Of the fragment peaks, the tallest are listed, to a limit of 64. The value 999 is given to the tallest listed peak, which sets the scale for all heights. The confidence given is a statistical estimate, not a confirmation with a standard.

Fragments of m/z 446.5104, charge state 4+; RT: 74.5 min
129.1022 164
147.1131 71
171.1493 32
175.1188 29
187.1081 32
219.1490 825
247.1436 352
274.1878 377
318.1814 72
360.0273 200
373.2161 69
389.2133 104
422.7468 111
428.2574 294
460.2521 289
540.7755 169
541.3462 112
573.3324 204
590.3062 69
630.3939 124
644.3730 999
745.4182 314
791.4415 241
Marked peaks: 147.1131 -> y1+ +K, 630.3939 -> y7+, 745.4182 -> y8+ +D, 373.2161 -> y8++, 422.7468 -> y9++ +V, 428.2574 -> b4+, 541.3462 -> b5+ +L, 129.1022 -> y1-H2O+
Best match: LRSALNGQVVDGGAGLKK
Confidence: 0.90
PTMs: none
Elemental formula: C76H135N25O24
Share of listed intensity explained: 24%
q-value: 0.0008
Organism: Pseudomonas putida
Residues whose order the peaks leave open: L1-A4, N6-V9, G12-K17

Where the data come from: The sample under study is from Pseudomonas putida KT2440. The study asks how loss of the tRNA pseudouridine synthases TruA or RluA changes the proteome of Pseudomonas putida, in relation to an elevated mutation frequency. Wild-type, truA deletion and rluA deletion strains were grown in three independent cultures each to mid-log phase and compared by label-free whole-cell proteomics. Conditions of this sample: strain: PaW85 (KT2440 isogenic); material: whole cells; genotype: wild type; medium: M9 glucose + casamino acids; time: mid-log phase. Protease for the digest: trypsin. Data acquired on LTQ Orbitrap XL.